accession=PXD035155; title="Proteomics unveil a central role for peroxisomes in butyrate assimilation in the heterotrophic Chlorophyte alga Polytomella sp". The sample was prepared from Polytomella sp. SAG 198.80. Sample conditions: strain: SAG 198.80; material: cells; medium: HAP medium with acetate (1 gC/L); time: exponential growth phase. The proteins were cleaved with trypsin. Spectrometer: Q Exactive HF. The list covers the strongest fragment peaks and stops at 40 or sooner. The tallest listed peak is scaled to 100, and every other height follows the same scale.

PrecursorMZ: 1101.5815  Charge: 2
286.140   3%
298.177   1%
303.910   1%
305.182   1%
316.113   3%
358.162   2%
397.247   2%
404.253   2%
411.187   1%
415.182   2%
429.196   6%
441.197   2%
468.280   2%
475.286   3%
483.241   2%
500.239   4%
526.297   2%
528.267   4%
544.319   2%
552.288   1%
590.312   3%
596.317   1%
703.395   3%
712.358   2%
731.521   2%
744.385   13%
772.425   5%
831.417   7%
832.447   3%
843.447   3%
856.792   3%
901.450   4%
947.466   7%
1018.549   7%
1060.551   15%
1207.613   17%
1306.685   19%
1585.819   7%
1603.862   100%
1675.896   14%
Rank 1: VADELAPSIVFIDEIDAVGTK (almost certain, 99%)
Modified residues: none | Formula: C99H160N22O34 | Share of listed intensity explained: 72% | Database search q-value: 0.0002 | From protein: 26S proteasome regulatory subunit 4 homolog (PPAR00522_LOCUS17456, A0A7S0VBW3) | Residues whose order the peaks leave open: V1-D3, P7-I9, G19-K21
Fragment annotation: {"286.14": "b3", "298.18": "internal-PSI", "305.18": "y3", "316.11": "internal-ADE", "358.16": "internal-DEL", "397.25": "internal-PSIV", "404.25": "y4", "415.18": "b4", "429.20": "internal-ADEL", "475.29": "y5", "528.27": "b5", "590.31": "y6", "703.40": "y7", "832.45": "y8", "947.47": "y9", "1060.55": "y10", "1207.61": "y11", "1306.69": "y12", "1585.82": "y15-H2O", "1603.86": "y15"}